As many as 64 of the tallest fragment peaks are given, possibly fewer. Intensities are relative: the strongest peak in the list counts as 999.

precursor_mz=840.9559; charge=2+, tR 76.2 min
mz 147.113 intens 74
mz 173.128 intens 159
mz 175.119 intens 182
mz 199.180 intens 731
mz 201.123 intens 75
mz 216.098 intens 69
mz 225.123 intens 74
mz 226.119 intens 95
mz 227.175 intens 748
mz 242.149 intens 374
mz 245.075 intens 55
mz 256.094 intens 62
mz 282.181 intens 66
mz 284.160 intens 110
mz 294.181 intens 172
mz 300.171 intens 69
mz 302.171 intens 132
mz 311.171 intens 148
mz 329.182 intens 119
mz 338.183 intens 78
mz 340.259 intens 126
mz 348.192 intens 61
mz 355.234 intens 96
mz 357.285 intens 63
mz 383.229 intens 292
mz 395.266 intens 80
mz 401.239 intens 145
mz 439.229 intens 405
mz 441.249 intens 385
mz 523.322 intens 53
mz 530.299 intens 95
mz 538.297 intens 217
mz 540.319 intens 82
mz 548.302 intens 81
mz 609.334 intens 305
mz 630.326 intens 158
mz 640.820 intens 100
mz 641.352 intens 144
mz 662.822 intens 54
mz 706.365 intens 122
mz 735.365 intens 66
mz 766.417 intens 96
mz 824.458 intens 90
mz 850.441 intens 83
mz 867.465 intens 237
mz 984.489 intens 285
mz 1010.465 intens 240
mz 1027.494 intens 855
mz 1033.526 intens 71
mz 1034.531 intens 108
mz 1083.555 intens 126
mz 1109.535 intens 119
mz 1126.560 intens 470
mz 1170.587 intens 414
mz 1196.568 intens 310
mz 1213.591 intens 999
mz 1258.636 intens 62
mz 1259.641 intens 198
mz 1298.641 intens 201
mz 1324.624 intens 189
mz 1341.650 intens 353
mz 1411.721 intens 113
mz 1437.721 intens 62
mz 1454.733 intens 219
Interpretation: LILQSVC(+57.02)TR(+0.98)AVTYR
How sure: 0.90
PTMs: carbamidomethylation on C7 and citrullination on R9
Monoisotopic mass: 1679.9029 Da
Matched intensity: 64%
Backbone bonds with an ion: 12 of 13
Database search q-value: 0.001
From protein: Integrin beta-8 (ITGB8, P26012)
Protein positions: 732-745
Taxon: Homo sapiens
Measured neutral mass: 1679.897 Da
Residues the ladder does not order: none
Labelled peaks:
mz 147.113 intens 74 [?]
mz 173.128 intens 159 [int VT-CO]
mz 175.119 intens 182 [y1+]
mz 199.180 intens 731 [a2+]
mz 201.123 intens 75 [int VT]
mz 216.098 intens 69 [int QS]
mz 225.123 intens 74 [?]
mz 226.119 intens 95 [?]
mz 227.175 intens 748 [b2+]
mz 242.149 intens 374 [int LQ]
mz 245.075 intens 55 [?]
mz 256.094 intens 62 [?]
mz 282.181 intens 66 [?]
mz 284.160 intens 110 [?]
mz 294.181 intens 172 [?]
mz 300.171 intens 69 [?]
mz 302.171 intens 132 [?]
mz 311.171 intens 148 [int LQS-H2O]
mz 329.182 intens 119 [int LQS]
mz 338.183 intens 78 [y2+]
mz 340.259 intens 126 [b3+]
mz 348.192 intens 61 [?]
mz 355.234 intens 96 [int ILQ]
mz 357.285 intens 63 [?]
mz 383.229 intens 292 [?]
mz 395.266 intens 80 [?]
mz 401.239 intens 145 [?]
mz 439.229 intens 405 [y3+]
mz 441.249 intens 385 [?]
mz 523.322 intens 53 [?]
mz 530.299 intens 95 [?]
mz 538.297 intens 217 [y4+]
mz 540.319 intens 82 [?]
mz 548.302 intens 81 [?]
mz 609.334 intens 305 [y5+]
mz 630.326 intens 158 [?]
mz 640.820 intens 100 [?]
mz 641.352 intens 144 [?]
mz 662.822 intens 54 [y11-NH3++]
mz 706.365 intens 122 [?]
mz 735.365 intens 66 [?]
mz 766.417 intens 96 [y6+]
mz 824.458 intens 90 [?]
mz 850.441 intens 83 [y7-NH3+]
mz 867.465 intens 237 [y7+]
mz 984.489 intens 285 [?]
mz 1010.465 intens 240 [y8-NH3+]
mz 1027.494 intens 855 [y8+]
mz 1033.526 intens 71 [?]
mz 1034.531 intens 108 [?]
mz 1083.555 intens 126 [?]
mz 1109.535 intens 119 [y9-NH3+]
mz 1126.560 intens 470 [y9+]
mz 1170.587 intens 414 [?]
mz 1196.568 intens 310 [y10-NH3+]
mz 1213.591 intens 999 [y10+]
mz 1258.636 intens 62 [?]
mz 1259.641 intens 198 [?]
mz 1298.641 intens 201 [?]
mz 1324.624 intens 189 [y11-NH3+]
mz 1341.650 intens 353 [y11+]
mz 1411.721 intens 113 [?]
mz 1437.721 intens 62 [y12-NH3+]
mz 1454.733 intens 219 [y12+]

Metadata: Origin (species): Homo sapiens. Experimental condition: material: retinal pigment epithelium, organelle-enriched fraction; clinical group: early AMD (Minnesota Grading System stage 2). Cleaved with trypsin. Analysis was carried out on Orbitrap Fusion Lumos.